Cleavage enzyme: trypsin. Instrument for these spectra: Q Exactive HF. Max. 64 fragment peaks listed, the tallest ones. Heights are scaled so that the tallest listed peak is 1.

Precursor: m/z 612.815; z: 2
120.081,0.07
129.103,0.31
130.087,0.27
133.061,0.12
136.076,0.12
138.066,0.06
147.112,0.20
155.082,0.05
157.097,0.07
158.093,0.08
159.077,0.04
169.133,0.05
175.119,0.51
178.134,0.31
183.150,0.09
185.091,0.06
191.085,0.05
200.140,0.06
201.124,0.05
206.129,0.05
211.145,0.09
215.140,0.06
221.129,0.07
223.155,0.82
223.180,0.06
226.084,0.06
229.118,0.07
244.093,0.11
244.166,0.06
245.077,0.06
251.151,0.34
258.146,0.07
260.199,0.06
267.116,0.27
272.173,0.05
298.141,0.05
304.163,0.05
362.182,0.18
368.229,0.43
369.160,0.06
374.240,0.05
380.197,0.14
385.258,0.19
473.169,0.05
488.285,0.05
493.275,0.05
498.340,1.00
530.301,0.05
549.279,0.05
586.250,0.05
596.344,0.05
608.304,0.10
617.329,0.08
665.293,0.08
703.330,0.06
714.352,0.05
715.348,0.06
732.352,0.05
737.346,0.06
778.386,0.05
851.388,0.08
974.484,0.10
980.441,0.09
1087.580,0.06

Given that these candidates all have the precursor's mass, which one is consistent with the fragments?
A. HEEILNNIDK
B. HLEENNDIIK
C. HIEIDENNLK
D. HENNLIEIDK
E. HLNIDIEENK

C; HIEIDENNLK. Ion types: b and y; matched: 2 for A, 7 for B, 14 for C, 2 for D and 4 for E.

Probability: 0.99
Labelled peaks: 129.10 y1-18, 130.09 y1-17, 147.11 y1, 223.16 a2, 251.15 b2, 260.20 y2, 362.18 b3-18, 374.24 y3, 380.20 b3, 488.29 y4, 493.28 b4, 608.30 b5, 617.33 y5, 714.35 y6-18, 732.35 y6, 737.35 b6, 851.39 b7, 974.48 y8, 1087.58 y9